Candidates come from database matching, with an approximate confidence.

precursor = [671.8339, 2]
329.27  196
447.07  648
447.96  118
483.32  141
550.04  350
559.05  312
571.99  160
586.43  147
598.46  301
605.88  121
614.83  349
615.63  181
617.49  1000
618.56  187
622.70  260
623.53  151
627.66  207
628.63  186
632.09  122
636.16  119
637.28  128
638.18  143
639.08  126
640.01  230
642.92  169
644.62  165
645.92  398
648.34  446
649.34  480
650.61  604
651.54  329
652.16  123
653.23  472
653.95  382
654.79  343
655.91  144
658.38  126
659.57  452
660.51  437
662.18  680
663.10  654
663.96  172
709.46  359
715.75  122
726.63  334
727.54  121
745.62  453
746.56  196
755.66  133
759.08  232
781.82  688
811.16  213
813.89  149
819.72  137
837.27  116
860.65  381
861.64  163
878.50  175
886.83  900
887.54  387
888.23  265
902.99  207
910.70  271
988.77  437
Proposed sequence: LLQQN(deam)GAPEESR
Assignment confidence: 98%
Close rivals: none
Chemical formula: C55H91N17O22
Matched intensity: 20%
Neutral mass: 1341.653 Da
Order taken from the database: G6-A7, P8-R12
Peak labels:
329.27  196 = unassigned
447.07  648 = unassigned
447.96  118 = unassigned
483.32  141 = unassigned
550.04  350 = unassigned
559.05  312 = y10 2+
571.99  160 = unassigned
586.43  147 = unassigned
598.46  301 = b5
605.88  121 = unassigned
614.83  349 = unassigned
615.63  181 = unassigned
617.49  1000 = y5
618.56  187 = y5 M+1
622.70  260 = unassigned
623.53  151 = unassigned
627.66  207 = unassigned
628.63  186 = unassigned
632.09  122 = unassigned
636.16  119 = unassigned
637.28  128 = unassigned
638.18  143 = unassigned
639.08  126 = unassigned
640.01  230 = unassigned
642.92  169 = unassigned
644.62  165 = unassigned
645.92  398 = unassigned
648.34  446 = unassigned
649.34  480 = unassigned
650.61  604 = unassigned
651.54  329 = unassigned
652.16  123 = unassigned
653.23  472 = unassigned
653.95  382 = unassigned
654.79  343 = unassigned
655.91  144 = unassigned
658.38  126 = unassigned
659.57  452 = unassigned
660.51  437 = unassigned
662.18  680 = unassigned
663.10  654 = unassigned
663.96  172 = unassigned
709.46  359 = unassigned
715.75  122 = unassigned
726.63  334 = b7
727.54  121 = unassigned
745.62  453 = y7
746.56  196 = y7 M+1
755.66  133 = unassigned
759.08  232 = unassigned
781.82  688 = unassigned
811.16  213 = unassigned
813.89  149 = unassigned
819.72  137 = unassigned
837.27  116 = unassigned
860.65  381 = y8
861.64  163 = y8 M+1
878.50  175 = unassigned
886.83  900 = unassigned
887.54  387 = unassigned
888.23  265 = unassigned
902.99  207 = unassigned
910.70  271 = unassigned
988.77  437 = y9

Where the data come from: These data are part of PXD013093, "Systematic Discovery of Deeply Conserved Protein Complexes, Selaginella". Organism(s): Selaginella moellendorffii. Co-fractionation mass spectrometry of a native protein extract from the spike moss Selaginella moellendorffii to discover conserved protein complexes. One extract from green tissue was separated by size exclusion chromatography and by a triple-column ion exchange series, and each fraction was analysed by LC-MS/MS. Sample details: run type: fraction series; material: green tissue; extract: native protein extract, size exclusion chromatography; fraction: SEC fraction 04. Protein digestion was performed with trypsin. Spectrometer: Orbitrap Fusion Lumos. Fragment masses are of low resolution, good to about 0.5 m/z.